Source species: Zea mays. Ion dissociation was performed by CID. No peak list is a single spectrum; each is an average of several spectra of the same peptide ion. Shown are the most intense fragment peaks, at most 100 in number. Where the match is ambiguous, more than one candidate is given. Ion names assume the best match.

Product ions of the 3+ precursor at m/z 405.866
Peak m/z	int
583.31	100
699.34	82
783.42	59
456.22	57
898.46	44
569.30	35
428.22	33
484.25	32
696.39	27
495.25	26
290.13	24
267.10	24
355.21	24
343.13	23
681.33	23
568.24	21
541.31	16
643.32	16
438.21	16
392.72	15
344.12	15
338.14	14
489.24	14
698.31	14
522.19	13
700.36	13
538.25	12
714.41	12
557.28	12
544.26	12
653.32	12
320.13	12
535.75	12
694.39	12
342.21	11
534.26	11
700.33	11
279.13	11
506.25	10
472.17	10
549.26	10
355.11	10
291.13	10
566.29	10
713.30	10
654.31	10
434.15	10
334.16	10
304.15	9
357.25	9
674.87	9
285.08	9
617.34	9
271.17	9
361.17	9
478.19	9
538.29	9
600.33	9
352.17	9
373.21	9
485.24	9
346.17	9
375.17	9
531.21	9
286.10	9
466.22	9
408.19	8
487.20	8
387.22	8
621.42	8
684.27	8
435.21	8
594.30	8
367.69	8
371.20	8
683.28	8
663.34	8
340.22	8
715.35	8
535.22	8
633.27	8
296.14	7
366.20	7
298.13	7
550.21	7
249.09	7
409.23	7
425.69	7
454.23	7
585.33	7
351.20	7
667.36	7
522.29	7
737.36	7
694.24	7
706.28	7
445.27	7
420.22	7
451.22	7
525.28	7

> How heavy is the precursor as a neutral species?
1214.576 Da, the result of (m/z minus 1.00728) times 3.

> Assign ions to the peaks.
355.21 -> y3 +HAK, 484.25 -> y4 +E, 583.31 -> y5 +V, 696.39 -> y6 +L, 783.42 -> y7 +S, 898.46 -> y8 +D, 633.27 -> b5, 535.22 -> b9^2+, 466.22 -> y4-18, 566.29 -> y5-17, 534.26 -> y9-17^2+, 290.13 -> a2, 291.13 -> a2 isotope, 485.24 -> y4 isotope

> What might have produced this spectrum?
MWDSLVEHAK
Conf.: firm

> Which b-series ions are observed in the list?
b5 and b9.